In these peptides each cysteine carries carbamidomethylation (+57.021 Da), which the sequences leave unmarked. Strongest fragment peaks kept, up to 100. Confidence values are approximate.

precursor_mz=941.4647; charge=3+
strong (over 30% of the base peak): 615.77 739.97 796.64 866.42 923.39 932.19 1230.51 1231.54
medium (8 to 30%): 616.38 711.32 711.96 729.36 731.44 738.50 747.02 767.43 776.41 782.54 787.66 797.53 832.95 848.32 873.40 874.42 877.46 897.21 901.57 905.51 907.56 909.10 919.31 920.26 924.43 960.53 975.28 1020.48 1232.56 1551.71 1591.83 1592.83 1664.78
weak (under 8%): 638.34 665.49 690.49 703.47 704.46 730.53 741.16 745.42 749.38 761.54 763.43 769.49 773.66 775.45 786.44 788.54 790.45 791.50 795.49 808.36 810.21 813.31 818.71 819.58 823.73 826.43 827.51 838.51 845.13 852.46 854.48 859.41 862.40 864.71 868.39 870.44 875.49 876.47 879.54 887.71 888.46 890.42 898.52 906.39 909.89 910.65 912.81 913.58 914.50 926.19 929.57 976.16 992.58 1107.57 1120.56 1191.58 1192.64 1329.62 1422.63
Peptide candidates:
  HIQQVALGISENMAVPLM(ox)PDQQEEK isolated at M+1 (uncertain)
  HIQQVALGISEN(deam)MAVPLM(ox)PDQQEEK (outside chance)
Either deamidation, or the instrument picked a heavier isotope.
Measured neutral mass: 2821.372 Da (M+1 peak)
Interpreted peaks for the first candidate: y10^2+ = 615.77; b13^2+ = 711.32; b14^2+ = 747.02; y6 = 776.41; b15-H2O^2+ = 787.66; b7 = 790.45; b15^2+ = 796.64; b16^2+ = 845.13; y7 = 873.40; y7 iso1 = 874.42; b17^2+ = 901.57; b9 = 960.53; b18^2+ = 975.28; y8 = 1020.48; y10 = 1230.51; y10 iso1 = 1231.54; y11 = 1329.62; b15 = 1591.83; b15 iso1 = 1592.83

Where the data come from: Experimental condition: run type: standard; material: synthetic tryptic peptide pool. Run on Orbitrap Fusion ETD, fragmented with CID. Fragment masses are of low resolution, good to about 0.5 m/z. Material: synthetic peptides.